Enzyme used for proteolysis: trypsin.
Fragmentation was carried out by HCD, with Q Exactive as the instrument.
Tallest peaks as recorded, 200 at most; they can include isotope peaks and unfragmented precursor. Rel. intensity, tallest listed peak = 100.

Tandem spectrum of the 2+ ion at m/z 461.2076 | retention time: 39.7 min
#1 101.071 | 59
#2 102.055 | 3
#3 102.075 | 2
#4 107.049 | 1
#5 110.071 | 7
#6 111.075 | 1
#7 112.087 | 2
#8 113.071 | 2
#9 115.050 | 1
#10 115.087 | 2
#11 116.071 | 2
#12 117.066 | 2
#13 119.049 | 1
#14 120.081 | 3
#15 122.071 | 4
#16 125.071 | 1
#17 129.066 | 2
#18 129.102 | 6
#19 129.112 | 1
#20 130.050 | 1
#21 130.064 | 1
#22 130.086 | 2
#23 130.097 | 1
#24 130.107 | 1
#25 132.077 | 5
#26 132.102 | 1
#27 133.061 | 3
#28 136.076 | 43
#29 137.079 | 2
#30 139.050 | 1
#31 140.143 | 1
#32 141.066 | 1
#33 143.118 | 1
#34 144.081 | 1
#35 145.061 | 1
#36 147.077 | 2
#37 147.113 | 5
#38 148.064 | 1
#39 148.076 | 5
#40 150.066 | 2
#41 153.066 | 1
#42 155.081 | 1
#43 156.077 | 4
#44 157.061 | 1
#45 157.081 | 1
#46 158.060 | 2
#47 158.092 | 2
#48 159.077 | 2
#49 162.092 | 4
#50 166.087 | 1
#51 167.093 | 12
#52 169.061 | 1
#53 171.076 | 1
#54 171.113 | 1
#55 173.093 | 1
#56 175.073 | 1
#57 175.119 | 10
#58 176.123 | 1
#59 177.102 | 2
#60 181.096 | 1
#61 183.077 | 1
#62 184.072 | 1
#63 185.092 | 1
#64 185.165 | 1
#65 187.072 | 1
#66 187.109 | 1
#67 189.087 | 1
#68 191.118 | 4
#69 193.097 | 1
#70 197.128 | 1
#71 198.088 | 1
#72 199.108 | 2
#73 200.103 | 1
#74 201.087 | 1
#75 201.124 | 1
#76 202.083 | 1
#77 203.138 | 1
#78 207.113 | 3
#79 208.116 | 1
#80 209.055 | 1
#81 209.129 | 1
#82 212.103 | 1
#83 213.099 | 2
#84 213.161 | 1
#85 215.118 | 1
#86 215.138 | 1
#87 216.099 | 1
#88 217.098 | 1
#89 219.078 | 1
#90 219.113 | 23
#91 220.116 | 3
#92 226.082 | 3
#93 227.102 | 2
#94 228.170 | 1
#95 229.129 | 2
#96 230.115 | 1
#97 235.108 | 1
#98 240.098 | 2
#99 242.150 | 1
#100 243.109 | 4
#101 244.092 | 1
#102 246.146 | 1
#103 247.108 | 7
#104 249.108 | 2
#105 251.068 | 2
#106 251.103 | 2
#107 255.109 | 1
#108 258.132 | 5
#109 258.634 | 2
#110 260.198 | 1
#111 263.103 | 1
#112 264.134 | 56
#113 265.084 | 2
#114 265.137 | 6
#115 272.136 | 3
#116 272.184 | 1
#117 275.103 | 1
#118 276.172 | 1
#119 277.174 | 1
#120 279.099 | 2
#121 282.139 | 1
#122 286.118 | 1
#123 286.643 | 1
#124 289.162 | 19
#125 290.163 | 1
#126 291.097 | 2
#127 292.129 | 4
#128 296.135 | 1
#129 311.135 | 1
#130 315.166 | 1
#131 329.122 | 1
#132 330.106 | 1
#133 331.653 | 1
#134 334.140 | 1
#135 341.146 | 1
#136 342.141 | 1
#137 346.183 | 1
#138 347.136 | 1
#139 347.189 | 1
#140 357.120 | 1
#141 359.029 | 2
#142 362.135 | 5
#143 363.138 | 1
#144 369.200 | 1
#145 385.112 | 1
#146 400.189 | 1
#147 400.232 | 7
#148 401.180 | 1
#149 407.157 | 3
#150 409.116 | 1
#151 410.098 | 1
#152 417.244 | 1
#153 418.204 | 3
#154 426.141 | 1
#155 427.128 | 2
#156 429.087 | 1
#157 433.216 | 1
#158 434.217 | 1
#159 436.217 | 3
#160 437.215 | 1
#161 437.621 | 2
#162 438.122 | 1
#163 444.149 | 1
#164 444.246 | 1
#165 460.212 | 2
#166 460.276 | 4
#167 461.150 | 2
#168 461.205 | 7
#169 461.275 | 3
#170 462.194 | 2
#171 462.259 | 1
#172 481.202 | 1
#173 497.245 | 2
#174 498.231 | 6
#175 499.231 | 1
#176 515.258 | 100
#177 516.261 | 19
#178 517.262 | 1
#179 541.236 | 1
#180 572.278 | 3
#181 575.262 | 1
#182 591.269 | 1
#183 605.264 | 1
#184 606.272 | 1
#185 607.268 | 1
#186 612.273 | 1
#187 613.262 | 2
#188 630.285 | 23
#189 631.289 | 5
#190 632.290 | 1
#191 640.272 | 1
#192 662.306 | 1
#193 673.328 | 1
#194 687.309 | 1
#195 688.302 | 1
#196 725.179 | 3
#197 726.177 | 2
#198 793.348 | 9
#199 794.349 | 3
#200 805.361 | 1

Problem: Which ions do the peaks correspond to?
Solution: 175.119 (y1); 289.162 (y2); 418.204 (y3); 515.258 (y4); 258.132 (y4++); 630.285 (y5); 793.348 (y6); 129.066 (b1); 292.129 (b2); 407.157 (b3); 158.092 (y1-NH3); 272.136 (y2-NH3); 401.180 (y3-NH3); 497.245 (y4-H2O); 498.231 (y4-NH3); 612.273 (y5-H2O); 613.262 (y5-NH3); 101.071 (a1); 264.134 (a2); 461.205 (precursor++); 199.108 (int PE-CO); 216.099 (int EN-CO); 226.082 (int EN-H2O); 227.102 (int PE); 244.092 (int EN); 251.103 (int YD-CO); 279.099 (int YD); 341.146 (int PEN); 102.055 (E immonium); 112.087 (R-NH3 immonium); 129.112 (R immonium); 136.076 (Y immonium); 102.075 (a1 isotope); 137.079 (Y immonium isotope); 176.123 (y1 isotope); 258.634 (y4++ isotope); 265.137 (a2 isotope); 290.163 (y2 isotope); 499.231 (y4-NH3 isotope); 516.261 (y4 isotope); 517.262 (y4 2nd isotope); 631.289 (y5 isotope); 632.290 (y5 2nd isotope); 794.349 (y6 isotope)

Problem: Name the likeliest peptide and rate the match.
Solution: [+57.0215]-AYDPENR [fairly high]

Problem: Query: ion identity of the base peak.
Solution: What appears at m/z 515.258 is y4, namely the last 4 residues (PENR), charge 1+.

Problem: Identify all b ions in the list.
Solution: b1, b2 and b3.

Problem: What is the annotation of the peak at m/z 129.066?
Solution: The peak at m/z 129.066 is the ion b1, which here means the first residue (A), charge 1+.

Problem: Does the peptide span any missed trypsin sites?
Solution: Missed cleavages: none.